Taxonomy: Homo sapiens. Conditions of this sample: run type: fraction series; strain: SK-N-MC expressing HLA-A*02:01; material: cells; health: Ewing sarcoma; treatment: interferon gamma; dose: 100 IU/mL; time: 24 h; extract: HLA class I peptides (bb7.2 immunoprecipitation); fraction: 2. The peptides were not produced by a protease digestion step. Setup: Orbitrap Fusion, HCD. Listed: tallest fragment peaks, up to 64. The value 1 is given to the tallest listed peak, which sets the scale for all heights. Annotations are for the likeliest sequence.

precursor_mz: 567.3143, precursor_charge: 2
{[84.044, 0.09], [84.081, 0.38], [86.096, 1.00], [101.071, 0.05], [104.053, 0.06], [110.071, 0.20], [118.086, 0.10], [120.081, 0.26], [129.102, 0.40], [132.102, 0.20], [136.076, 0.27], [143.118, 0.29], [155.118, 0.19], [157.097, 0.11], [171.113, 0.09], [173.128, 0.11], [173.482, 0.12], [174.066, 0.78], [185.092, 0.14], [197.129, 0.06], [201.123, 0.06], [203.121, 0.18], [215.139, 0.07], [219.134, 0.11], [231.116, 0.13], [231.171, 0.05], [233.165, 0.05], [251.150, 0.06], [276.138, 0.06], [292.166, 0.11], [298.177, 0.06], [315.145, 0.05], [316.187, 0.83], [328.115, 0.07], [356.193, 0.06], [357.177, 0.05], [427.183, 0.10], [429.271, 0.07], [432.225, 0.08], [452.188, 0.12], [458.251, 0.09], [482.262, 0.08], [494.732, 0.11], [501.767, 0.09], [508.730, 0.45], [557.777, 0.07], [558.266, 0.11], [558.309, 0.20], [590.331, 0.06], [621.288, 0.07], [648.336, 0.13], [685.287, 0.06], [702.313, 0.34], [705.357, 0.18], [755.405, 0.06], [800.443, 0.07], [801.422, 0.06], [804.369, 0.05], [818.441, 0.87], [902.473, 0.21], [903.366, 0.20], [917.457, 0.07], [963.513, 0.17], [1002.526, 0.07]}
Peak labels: 84.044 -> immonium Q-NH3; 84.081 -> immonium K-NH3; 86.096 -> immonium L/I; 101.071 -> immonium Q; 132.102 -> y1; 136.076 -> immonium Y; 143.118 -> a2; 157.097 -> int(PS-CO); 171.113 -> b2; 185.092 -> int(PS); 201.123 -> y2-H2O; 219.134 -> y2; 292.166 -> int(YK); 298.177 -> y3-H2O; 316.187 -> y3; 357.177 -> int(QDL); 429.271 -> y4; 458.251 -> b8²⁺; 482.262 -> y8²⁺; 501.767 -> b9²⁺; 558.309 -> parent-H2O²⁺; 590.331 -> b5; 705.357 -> b6; 801.422 -> b7-NH3; 818.441 -> b7; 963.513 -> y8; 1002.526 -> b9
Possible peptides:
#1 GIYKQDLPSL (almost certain, 99%)
Mods: none; Monoisotopic mass: 1132.6128 Da; Precursor error: +1.1 ppm; Share of listed intensity explained: 52%; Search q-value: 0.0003; Protein: Heat shock protein 105 kDa (HSPH1, Q92598); Residues: 182-191; Taxon: Homo sapiens; Order not shown by the fragments: G1-I2, Y3-Q5